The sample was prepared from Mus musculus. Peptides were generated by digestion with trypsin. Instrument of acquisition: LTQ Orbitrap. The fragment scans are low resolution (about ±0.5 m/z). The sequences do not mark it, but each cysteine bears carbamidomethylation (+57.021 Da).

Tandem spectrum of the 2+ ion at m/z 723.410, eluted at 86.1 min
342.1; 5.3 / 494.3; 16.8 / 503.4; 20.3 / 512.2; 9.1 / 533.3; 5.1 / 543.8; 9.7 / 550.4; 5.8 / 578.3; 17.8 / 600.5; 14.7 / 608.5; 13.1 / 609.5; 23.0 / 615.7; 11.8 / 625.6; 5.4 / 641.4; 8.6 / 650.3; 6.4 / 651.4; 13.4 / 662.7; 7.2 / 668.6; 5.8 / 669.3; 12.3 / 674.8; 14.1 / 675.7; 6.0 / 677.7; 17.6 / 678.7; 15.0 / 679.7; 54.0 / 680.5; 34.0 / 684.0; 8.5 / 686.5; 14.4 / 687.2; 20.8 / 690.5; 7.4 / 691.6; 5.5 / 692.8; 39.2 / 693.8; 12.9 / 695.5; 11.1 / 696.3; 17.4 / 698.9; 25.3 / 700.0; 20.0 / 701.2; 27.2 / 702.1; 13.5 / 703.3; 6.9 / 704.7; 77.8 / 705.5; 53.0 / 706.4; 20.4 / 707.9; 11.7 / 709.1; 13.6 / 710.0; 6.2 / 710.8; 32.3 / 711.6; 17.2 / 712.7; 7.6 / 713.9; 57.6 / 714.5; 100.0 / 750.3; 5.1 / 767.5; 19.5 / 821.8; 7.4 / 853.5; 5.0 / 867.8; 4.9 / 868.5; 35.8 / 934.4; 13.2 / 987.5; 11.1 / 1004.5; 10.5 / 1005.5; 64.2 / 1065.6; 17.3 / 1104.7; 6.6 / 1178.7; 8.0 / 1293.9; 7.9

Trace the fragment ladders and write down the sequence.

The precursor at m/z 723.410, charge 2+, has a neutral mass of 1444.805 Da.

Start at 19.018 (water plus a proton) and follow the y series from the C-terminus:
y? 512.2: +493.2 = an unassigned stretch
y? 625.6: +113.4 = L/I
y? 696.3: +70.7 = A
y? 767.5: +71.2 = A
y? 868.5: +101.0 = T
y? 1005.5: +137.0 = H
y? 1104.7: +99.2 = V
Last y ion to whole peptide (MH+): 341.1 = an unassigned stretch

b fragments, read from the N-terminus, starting with one proton (1.007):
b? 342.1: +341.1 = an unassigned stretch
b? 578.3: +236.2 = possibly H + V
b? 934.4: +356.1 = an unassigned stretch
b? 1065.6: +131.2 = M
b? 1178.7: +113.1 = L/I
b? 1293.9: +115.2 = D
Gap from the last b ion to MH+ - H2O: 133.9 = an unassigned stretch

That gives <gap 341.1>VHTAALMLD<gap 133.9>; these steps do not settle the rest. Each L may be isoleucine.

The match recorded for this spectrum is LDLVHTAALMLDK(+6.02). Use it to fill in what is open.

341.1 Da is LDL, whose residues add up to 341.195.
133.9 Da is K(+6.02), whose residues add up to 134.115.
The whole peptide comes to 1444.806 Da, against 1444.805 measured.

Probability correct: 99%
Marked peaks:
m/z 342.1: b(3)
m/z 494.3: y(4)-H2O or y(9)-H2O^2
m/z 503.4: y(9)^2
m/z 512.2: y(4)
m/z 533.3: b(10)^2
m/z 550.4: a(5)
m/z 578.3: b(5)
m/z 600.5: y(11)-H2O^2
m/z 609.5: y(11)^2
m/z 625.6: y(5)
m/z 651.4: a(6)
m/z 696.3: y(6)
m/z 714.5: precursor-H2O^2
m/z 767.5: y(7)
m/z 868.5: y(8)
m/z 934.4: b(9)
m/z 1005.5: y(9)
m/z 1065.6: b(10)
m/z 1104.7: y(10)
m/z 1178.7: b(11)
m/z 1293.9: b(12)